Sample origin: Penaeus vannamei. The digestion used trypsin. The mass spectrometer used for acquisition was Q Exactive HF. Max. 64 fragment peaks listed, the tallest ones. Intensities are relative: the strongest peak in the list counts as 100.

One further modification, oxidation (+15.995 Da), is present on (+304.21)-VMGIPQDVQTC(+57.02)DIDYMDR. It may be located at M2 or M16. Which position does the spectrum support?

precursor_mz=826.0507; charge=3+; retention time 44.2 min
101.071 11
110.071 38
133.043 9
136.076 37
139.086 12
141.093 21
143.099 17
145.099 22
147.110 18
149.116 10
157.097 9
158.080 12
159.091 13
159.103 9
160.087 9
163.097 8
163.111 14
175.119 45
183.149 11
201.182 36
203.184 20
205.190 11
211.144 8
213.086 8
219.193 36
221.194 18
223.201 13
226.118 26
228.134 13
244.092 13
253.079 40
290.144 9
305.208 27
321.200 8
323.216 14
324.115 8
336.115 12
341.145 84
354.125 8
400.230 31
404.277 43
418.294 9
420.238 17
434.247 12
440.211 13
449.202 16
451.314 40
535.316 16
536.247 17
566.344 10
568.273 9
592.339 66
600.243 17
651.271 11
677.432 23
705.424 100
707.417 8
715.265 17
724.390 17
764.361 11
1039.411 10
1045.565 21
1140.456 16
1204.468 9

The signal assigned to b3 at 592.339, b4 at 705.424 and b7 at 1045.565 is compatible with M16 and not with M2. The site is M16: (+304.21)-VMGIPQDVQTC(+57.02)DIDYM(+15.99)DR.

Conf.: high
Explained peaks: 101.07 (immonium Q) | 133.04 (immonium C(cam)) | 136.08 (immonium Y) | 175.12 (y1) | 290.14 (y2) | 341.15 (int PQD) | 404.28 (b1) | 440.21 (int PQDV) | 535.32 (b2) | 536.25 (y4-CH4SO) | 568.27 (int PQDVQ) | 592.34 (b3) | 600.24 (y4) | 651.27 (y5-CH4SO) | 677.43 (a4) | 705.42 (b4) | 715.27 (y5) | 1039.41 (y8-CH4SO) | 1045.57 (b7) | 1140.46 (y9-CH4SO) | 1204.47 (y9)